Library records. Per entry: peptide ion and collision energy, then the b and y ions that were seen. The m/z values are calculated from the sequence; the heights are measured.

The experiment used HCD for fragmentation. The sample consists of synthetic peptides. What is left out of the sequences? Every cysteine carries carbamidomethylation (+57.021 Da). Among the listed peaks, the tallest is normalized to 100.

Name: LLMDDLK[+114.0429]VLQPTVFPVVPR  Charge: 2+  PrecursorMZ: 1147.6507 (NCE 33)
(175.12 2%) "y1"; (227.18 7%) "b2"; (272.17 17%) "y2"; (371.24 4%) "y3"; (473.24 2%) "b4"
(567.36 24%) "y5"; (570.33 4%) "y10(2+)"; (588.27 12%) "b5"; (701.35 6%) "b6"; (714.43 17%) "y6"
(813.50 3%) "y7"; (914.55 2%) "y8"; (943.49 13%) "b7"; (1011.60 100%) "y9"; (1042.56 13%) "b8"
(1139.66 39%) "y10"; (1155.64 7%) "b9"; (1252.74 60%) "y11"; (1283.70 4%) "b10"; (1351.81 40%) "y12"
(1593.95 13%) "y13"; (1707.03 3%) "y14"

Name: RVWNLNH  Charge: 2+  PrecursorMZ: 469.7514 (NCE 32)
(156.08 100%) "y1"; (256.18 5%) "b2"; (270.12 16%) "y2"; (278.65 2%) "b4(2+)"; (383.20 2%) "y3"
(442.26 7%) "b3"; (497.25 2%) "y4"; (556.30 43%) "b4"; (669.38 27%) "b5"; (683.33 2%) "y5"
(783.43 70%) "b6"

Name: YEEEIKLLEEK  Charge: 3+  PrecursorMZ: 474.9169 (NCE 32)
(147.11 85%) "y1"; (276.16 75%) "y2"; (293.11 50%) "b2"; (380.23 20%) "y6(2+)"; (405.20 33%) "y3"
(422.16 11%) "b3"; (436.78 33%) "y7(2+)"; (501.30 14%) "y8(2+)"; (518.28 59%) "y4"; (551.20 16%) "b4"
(565.82 65%) "y9(2+)"; (630.34 93%) "y10(2+)"; (631.37 100%) "y5"; (759.46 70%) "y6"; (872.55 34%) "y7"
(1001.59 16%) "y8"

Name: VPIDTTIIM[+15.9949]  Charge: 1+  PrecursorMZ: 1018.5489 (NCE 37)
(166.05 69%) "y1"; (197.13 100%) "b2"; (279.14 75%) "y2"; (310.21 28%) "b3"; (392.22 3%) "y3"
(425.24 83%) "b4"; (526.29 36%) "b5"; (627.33 26%) "b6"; (740.42 6%) "b7"

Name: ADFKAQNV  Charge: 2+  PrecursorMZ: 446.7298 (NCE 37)
(118.09 61%) "y1"; (187.07 100%) "b2"; (232.13 35%) "y2"; (334.14 21%) "b3"; (360.19 7%) "y3"
(431.22 7%) "y4"; (462.23 60%) "b4"; (533.27 50%) "b5"; (559.32 27%) "y5"; (661.33 31%) "b6"
(706.39 18%) "y6"; (775.37 8%) "b7"

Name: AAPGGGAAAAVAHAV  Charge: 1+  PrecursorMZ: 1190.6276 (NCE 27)
(326.18 18%) "y3"; (397.22 14%) "y4"; (411.20 12%) "b6"; (482.24 17%) "b7"; (496.29 15%) "y5"
(553.27 26%) "b8"; (567.32 23%) "y6"; (624.31 26%) "b9"; (638.36 16%) "y7"; (695.35 42%) "b10"
(709.40 10%) "y8"; (780.44 4%) "y9"; (794.42 62%) "b11"; (837.46 9%) "y10"; (865.45 51%) "b12"
(894.48 5%) "y11"; (951.50 4%) "y12"; (1002.51 81%) "b13"; (1048.55 100%) "y13"; (1073.55 91%) "b14"
(1119.59 3%) "y14"

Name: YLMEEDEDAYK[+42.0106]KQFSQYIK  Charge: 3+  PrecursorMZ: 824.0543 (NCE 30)
(147.11 14%) "y1"; (260.20 12%) "y2"; (277.15 78%) "b2"; (408.20 4%) "b3"; (423.26 12%) "y3"
(537.24 4%) "b4"; (551.32 4%) "y4"; (606.34 4%) "y9(2+)"; (638.35 12%) "y5"; (687.87 5%) "y10(2+)"
(723.39 11%) "y11(2+)"; (780.91 8%) "y12(2+)"; (785.42 13%) "y6"; (845.43 12%) "y13(2+)"; (902.94 21%) "y14(2+)"
(913.48 18%) "y7"; (967.46 33%) "y15(2+)"; (1031.98 49%) "y16(2+)"; (1041.57 20%) "y8"; (1097.50 100%) "y17(2+)"
(1154.05 11%) "y18(2+)"; (1211.68 14%) "y9"; (1374.74 8%) "y10"; (1445.78 6%) "y11"; (1560.81 2%) "y12"